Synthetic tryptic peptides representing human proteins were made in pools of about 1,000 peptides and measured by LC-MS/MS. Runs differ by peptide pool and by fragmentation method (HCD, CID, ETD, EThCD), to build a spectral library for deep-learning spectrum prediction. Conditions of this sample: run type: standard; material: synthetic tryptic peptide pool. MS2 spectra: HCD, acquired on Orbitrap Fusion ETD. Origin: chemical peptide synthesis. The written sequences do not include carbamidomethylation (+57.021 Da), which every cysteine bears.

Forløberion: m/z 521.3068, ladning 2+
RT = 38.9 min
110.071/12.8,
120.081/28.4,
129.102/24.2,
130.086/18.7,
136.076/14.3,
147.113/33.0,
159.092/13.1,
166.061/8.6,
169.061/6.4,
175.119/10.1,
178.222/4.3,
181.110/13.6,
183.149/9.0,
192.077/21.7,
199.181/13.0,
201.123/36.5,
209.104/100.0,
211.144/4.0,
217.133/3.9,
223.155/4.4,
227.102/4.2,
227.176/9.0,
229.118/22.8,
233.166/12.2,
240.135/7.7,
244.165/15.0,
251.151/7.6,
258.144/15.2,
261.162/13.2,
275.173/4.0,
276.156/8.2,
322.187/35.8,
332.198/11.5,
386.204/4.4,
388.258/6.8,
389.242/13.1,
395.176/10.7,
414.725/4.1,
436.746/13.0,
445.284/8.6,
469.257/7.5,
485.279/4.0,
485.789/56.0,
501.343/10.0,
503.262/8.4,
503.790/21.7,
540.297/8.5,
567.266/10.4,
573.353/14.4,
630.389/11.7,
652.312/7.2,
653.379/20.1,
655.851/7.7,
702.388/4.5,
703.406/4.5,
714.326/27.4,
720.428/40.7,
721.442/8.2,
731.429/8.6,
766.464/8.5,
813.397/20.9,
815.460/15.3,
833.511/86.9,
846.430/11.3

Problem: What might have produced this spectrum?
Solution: AHLFALLEK
Estimated confidence: high

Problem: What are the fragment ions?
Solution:
| m/z | ion |
|---|---|
| 147.113 | y1 |
| 276.156 | y2 |
| 389.242 | y3 |
| 573.353 | y5 |
| 720.428 | y6 |
| 833.511 | y7 |
| 485.789 | y8++ |
| 209.104 | b2 |
| 322.187 | b3 |
| 469.257 | b4 |
| 540.297 | b5 |
| 653.379 | b6 |
| 766.464 | b7 |
| 129.102 | y1-H2O |
| 130.086 | y1-NH3 |
| 258.144 | y2-H2O |
| 703.406 | y6-NH3 |
| 181.110 | a2 |
| 199.181 | int. LL-CO |
| 223.155 | int. HL-CO |
| 227.176 | int. LL |
| 233.166 | int. LF-CO |
| 251.151 | int. HL |
| 261.162 | int. LF |
| 332.198 | int. LFA |
| 445.284 | int. LFAL |
| 110.071 | imm. H |
| 120.081 | imm. F |
| 721.442 | y6 isotope |

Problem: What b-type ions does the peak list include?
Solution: b2, b3, b4, b5, b6 and b7.

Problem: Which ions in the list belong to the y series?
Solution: y1, y2, y3, y5, y6, y7 and y8.

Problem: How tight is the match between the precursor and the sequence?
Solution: The calculated value is m/z 521.3082, and the resulting error is -2.7 ppm.

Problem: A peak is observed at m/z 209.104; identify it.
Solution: The ion b2 gives the peak at m/z 209.104; it corresponds to the first 2 residues (AH), charge 1+.